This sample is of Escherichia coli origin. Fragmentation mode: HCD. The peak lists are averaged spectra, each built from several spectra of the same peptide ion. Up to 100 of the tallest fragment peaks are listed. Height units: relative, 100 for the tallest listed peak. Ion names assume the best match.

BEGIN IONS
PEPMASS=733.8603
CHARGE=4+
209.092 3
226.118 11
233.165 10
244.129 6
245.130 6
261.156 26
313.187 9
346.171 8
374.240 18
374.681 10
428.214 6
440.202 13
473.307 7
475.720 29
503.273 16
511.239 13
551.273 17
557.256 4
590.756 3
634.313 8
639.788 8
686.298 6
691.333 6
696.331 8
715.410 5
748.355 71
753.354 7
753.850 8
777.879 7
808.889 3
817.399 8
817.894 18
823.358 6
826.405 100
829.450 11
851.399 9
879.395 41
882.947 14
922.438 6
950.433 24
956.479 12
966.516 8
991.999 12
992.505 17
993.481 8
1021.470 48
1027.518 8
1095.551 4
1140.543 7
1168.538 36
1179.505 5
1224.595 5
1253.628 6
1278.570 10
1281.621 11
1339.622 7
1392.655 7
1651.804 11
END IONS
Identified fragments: 244.129 y2-17, 261.156 y2, 313.187 int(PSK), 346.171 b7^2, 374.240 y3, 374.681 b8^2, 428.214 int(PSKD), 440.202 b9^2, 473.307 y4, 475.720 b10^2, 503.273 b5, 511.239 b11^2, 551.273 y14^3, 557.256 int(PSKDE), 634.313 b6, 686.298 int(PSKDEE), 691.333 b7, 715.410 y6, 748.355 b8, 777.879 y13^2, 817.399 y14-18^2, 817.894 y14-17^2, 826.405 y14^2, 829.450 y7, 851.399 a9, 879.395 b9, 882.947 y15^2, 922.438 a10, 950.433 b10, 956.479 y16^2, 966.516 y8, 991.999 y17^2, 992.505 y17^2 isotope, 993.481 a11, 1021.470 b11, 1027.518 y18^2, 1095.551 y9, 1140.543 a12, 1168.538 b12, 1224.595 y10, 1253.628 a13, 1281.621 b13, 1339.622 y11, 1651.804 y14
Likeliest peptide: RGAFAMGGMAAFIPSKDEEHNNQVLNK
How sure: 0.99
Modifications: none
Calculated monoisotopic mass: 2931.4120 Da
Explained intensity: 88%
Organism: Escherichia coli
Order not fixed by the main ion series: R1-A5, S15-K16, N22-Q23, N26-K27